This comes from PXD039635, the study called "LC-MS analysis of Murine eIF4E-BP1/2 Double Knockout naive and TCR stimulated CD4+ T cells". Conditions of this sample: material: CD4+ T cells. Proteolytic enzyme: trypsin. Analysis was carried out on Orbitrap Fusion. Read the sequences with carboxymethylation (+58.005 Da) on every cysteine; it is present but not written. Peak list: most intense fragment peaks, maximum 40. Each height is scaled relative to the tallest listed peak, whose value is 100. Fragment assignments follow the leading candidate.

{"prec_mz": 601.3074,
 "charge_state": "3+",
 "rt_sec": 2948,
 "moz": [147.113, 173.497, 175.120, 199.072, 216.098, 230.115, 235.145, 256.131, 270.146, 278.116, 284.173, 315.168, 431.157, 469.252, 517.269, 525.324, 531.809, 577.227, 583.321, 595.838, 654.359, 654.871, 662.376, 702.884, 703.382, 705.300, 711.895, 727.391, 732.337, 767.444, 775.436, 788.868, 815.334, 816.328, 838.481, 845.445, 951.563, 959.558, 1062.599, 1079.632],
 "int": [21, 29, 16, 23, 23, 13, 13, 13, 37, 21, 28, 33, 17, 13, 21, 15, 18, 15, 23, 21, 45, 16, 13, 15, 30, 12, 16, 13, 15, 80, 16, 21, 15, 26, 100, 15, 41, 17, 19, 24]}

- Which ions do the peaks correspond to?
  147.113  y1 +K
284.173  y2 +H
525.324  y4 +QL
654.359  y5 +E
767.444  y6 +L
838.481  y7 +A
951.563  y8 +L
1079.632  y9 +Q
654.871  y11++ +TQ
711.895  y12++ +N
1062.599  y9-NH3
531.809  y9-NH3++
595.838  y10-NH3++
702.884  y12-H2O++
703.382  y12-NH3++
199.072  b2-H2O
577.227  b5-H2O
216.098  int(NT)
230.115  int(TQ)
278.116  int(YN)

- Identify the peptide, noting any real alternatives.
  ESYNTQQLALEQLHK - 99%